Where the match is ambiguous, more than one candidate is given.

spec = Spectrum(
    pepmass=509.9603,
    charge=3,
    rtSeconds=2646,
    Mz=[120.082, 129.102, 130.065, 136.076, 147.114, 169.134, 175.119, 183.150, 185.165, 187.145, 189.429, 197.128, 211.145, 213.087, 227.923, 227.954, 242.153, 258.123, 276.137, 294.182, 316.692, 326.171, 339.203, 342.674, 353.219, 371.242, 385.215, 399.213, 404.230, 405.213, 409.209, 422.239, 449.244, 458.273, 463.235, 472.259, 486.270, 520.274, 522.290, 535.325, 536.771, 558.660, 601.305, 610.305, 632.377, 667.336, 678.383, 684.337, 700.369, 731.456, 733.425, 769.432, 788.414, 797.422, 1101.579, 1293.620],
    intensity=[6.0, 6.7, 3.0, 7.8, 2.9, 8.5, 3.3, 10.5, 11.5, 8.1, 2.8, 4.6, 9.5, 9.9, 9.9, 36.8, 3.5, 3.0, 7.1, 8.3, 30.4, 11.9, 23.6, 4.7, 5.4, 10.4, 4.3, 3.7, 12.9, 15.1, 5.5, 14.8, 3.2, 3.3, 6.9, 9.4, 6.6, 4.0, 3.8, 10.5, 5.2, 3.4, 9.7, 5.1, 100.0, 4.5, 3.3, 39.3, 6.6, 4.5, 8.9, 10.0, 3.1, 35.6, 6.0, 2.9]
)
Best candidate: M[Oxidation]KPVPDLVPIQFK
Match confidence: firm, 99%
Modified residues: oxidation on M1
Elemental formula: C72H118N16O18S
Monoisotopic mass: 1526.8531 Da
Error: +3.9 ppm
Matched intensity: 70%
Cleavages seen: 9 of 12
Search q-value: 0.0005
Precursor neutral mass: 1526.859 Da
Residues whose order the peaks leave open: M1-K2, P3-V4, P5-D6
Peak identities: [(120.082, "immonium F"), (129.102, "y1-H2O"), (147.114, "y1"), (169.134, "internal PV-CO"), (183.150, "internal PI-CO"), (197.128, "internal PV"), (211.145, "internal PI"), (213.087, "internal PD"), (258.123, "b2-H2O"), (276.137, "b2"), (294.182, "y2"), (316.692, "y5++"), (326.171, "internal PDL"), (339.203, "internal PIQ"), (342.674, "b6++"), (399.213, "b7++"), (404.230, "y3-H2O"), (405.213, "y3-NH3"), (409.209, "internal PVPD"), (422.239, "y3"), (472.259, "b4"), (486.270, "internal PIQF"), (522.290, "internal PVPDL"), (535.325, "y4"), (632.377, "y5"), (684.337, "b6"), (733.425, "b7-CH4SO"), (769.432, "a7"), (797.422, "b7")]

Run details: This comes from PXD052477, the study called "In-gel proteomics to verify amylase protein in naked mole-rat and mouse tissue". The study covers Mus musculus and Heterocephalus glaber. Enzymatic digestion was performed using trypsin. Data were collected with HCD fragmentation on Orbitrap Exploris 480.